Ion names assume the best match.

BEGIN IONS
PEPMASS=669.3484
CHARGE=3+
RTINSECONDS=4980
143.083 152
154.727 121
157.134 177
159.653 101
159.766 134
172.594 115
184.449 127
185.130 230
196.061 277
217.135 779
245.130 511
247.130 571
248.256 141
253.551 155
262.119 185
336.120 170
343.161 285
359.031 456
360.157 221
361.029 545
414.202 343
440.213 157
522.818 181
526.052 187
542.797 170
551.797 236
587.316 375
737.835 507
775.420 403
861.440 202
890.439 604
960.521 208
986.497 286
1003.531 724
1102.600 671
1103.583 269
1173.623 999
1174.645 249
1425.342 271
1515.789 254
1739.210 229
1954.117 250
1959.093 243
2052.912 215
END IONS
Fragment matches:
y2+ 247.130
b2+ 143.083
b8+ 775.420
b9+ 890.439
b10+ 1003.531
b11+ 1102.600
b11++ 551.797
b12+ 1173.623
b12++ 587.316
b15+ 1515.789
b10-NH3+ 986.497
b11-H2O++ 542.797
internal-IND 343.161
internal-DPF 360.157
internal-AIND 414.202
Sequences that fit:
#1 AAFNSGKVDIVAINDPFID, probability 90%
Mods: none; Monoisotopic mass: 2005.0157 Da; Intensity explained: 46%; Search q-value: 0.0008; Observed mass: 2005.023 Da; Residues whose order the peaks leave open: F3-V8, I13-D15, P16-F17, I18-D19

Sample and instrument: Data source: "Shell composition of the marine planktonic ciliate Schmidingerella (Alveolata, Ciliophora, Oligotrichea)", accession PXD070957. Conditions of this sample: organism: Schmidingerella; strain: SPMC 176; material: shells; medium: artificial seawater with f/2 medium, fed Heterocapsa triquetra and Isochrysis galbana; extract: proteinase K then trypsin digest. Enzymatic digestion was performed using trypsin. Note that the data were acquired on Q Exactive with HCD fragmentation.